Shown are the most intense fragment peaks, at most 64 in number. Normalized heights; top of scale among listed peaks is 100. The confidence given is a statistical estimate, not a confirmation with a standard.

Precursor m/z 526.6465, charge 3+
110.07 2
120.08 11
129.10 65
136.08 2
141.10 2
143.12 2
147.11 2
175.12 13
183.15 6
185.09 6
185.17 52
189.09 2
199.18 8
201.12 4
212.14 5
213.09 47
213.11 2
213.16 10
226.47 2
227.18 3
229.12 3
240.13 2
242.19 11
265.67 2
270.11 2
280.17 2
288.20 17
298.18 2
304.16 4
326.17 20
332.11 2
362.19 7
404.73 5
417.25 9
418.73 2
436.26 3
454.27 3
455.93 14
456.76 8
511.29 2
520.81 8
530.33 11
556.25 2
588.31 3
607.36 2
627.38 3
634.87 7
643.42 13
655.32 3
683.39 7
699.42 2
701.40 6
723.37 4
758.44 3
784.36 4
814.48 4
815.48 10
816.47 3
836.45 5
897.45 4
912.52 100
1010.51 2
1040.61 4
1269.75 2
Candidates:
1. VLPDLKPGDIIELR | 0.99
Mods: none | Chemical formula: C72H124N18O21 | Mass error: -0.7 ppm | Intensity explained: 68% | Bond coverage: 11 of 13
Peak assignments: 175.12: y(1), 288.20: y(2), 417.25: y(3), 530.33: y(4), 265.67: y(4)²⁺, 643.42: y(5), 758.44: y(6), 815.48: y(7), 912.52: y(8), 456.76: y(8)²⁺, 1040.61: y(9), 520.81: y(9)²⁺, 634.87: y(11)²⁺, 683.39: y(12)²⁺, 455.93: y(12)³⁺, 213.16: b(2), 185.17: a(2), 185.09: int. PD-CO, 199.18: int. II-CO, 201.12: int. DL-CO, 213.09: int. PD, 227.18: int. II, 229.12: int. DL, 242.19: int. LK, 270.11: int. PGD, 326.17: int. LPD, 454.27: int. PDLK

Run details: Digested with trypsin. Fragmentation mode: HCD.